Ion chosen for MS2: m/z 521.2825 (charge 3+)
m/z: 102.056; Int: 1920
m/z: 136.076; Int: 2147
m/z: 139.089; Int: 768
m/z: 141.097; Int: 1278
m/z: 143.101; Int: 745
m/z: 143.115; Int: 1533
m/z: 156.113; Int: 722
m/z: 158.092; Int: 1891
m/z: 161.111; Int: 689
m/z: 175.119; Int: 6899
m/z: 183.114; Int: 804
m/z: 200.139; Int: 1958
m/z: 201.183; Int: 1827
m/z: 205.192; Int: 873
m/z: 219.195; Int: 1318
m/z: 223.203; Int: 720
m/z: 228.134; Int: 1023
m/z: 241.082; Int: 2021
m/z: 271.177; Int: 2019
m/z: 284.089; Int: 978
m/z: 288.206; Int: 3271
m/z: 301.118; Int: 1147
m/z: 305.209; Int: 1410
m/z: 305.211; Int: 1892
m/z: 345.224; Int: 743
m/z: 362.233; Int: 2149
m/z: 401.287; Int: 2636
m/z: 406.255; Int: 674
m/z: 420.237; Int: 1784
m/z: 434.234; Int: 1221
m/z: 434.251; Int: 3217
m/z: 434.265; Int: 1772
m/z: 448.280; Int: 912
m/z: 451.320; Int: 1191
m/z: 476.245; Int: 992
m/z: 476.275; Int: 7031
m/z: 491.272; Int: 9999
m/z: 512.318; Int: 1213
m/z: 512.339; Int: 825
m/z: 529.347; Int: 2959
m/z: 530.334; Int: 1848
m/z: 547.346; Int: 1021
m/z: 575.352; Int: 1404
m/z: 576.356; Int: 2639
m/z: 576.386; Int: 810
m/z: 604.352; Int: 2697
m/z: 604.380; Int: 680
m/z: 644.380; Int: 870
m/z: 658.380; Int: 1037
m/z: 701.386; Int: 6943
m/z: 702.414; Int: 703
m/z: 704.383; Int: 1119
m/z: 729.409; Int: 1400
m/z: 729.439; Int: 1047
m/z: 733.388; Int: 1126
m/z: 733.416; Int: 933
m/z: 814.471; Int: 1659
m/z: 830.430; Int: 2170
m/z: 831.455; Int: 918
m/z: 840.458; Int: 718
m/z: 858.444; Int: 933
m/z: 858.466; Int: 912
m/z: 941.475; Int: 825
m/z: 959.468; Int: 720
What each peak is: b2 (476.275) | y1 (175.119) | y2 (288.206) | y3 (401.287) | b1 (362.233) | y2-NH3 (271.177) | immonium E (102.056) | intact tag (305.211) | y1-NH3 (158.092) | y4 (530.334) | b3 (575.352) | y4-H2O (512.318) | b4 (704.383) | y6 (729.439) | y5 (658.380) | a3 (547.346) | a2 (448.280) | y7 (858.466) | y7-H2O (840.458)
Ranking: {"(itraq8)-GNVEEAQEILR": 0.99}
Formula: C59[13C]7H112N19[15N]O23; Calculated mass: 1560.8414 Da; Error: -10.1 ppm; Bond coverage: 10 of 10; Taxon: Felis catus; Observed mass: 1560.826 Da; Order not shown by the fragments: none

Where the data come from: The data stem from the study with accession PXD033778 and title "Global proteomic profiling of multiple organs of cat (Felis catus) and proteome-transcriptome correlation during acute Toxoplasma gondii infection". This sample is of Felis catus origin. Digestion protease: trypsin. Acquisition was done on TripleTOF 5600.